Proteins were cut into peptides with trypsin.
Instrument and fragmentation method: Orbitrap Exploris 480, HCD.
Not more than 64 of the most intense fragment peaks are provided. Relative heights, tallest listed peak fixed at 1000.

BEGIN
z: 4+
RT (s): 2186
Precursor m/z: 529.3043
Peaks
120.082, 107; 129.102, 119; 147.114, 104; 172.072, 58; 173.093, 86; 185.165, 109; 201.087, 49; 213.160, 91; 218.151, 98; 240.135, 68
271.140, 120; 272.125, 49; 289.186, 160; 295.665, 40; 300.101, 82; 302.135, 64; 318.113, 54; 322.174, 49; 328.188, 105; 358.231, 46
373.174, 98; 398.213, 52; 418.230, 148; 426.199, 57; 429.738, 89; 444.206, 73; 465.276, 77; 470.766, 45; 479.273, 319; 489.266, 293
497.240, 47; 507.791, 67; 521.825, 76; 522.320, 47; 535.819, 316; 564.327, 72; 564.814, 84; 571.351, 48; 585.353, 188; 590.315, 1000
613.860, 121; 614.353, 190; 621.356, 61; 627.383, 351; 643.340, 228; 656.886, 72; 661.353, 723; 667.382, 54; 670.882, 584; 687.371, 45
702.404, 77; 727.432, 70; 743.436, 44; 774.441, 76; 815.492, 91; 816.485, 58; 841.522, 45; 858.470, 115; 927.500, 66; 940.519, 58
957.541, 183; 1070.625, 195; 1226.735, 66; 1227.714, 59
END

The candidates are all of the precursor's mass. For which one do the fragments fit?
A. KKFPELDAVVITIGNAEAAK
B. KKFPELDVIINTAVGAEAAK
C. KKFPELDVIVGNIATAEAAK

C; KKFPELDVIVGNIATAEAAK. The number of matched b and y ions is 10 for A, 13 for B and 22 for C.

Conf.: high
Assigned peaks:
147.114 y(1)
218.151 y(2)
289.186 y(3)
418.230 y(4)
489.266 y(5)
590.315 y(6)
295.665 y(6)++
661.353 y(7)
774.441 y(8)
129.102 b(2)++
743.436 b(6)
858.470 b(7)
429.738 b(7)++
957.541 b(8)
479.273 b(8)++
1070.625 b(9)
535.819 b(9)++
585.353 b(10)++
1226.735 b(11)
613.860 b(11)++
670.882 b(12)++
727.432 b(13)++
643.340 y(7)-H2O
322.174 y(7)-H2O++
927.500 y(10)-H2O
940.519 b(8)-NH3
470.766 b(8)-NH3++
172.072 int(GN)
173.093 int(AT)
185.165 int(VI-CO)
201.087 int(AE)
213.160 int(VI)
271.140 int(VGN)
272.125 int(AEA)
302.135 int(TAE)
328.188 int(LDV)
373.174 int(ATAE)
120.082 imm F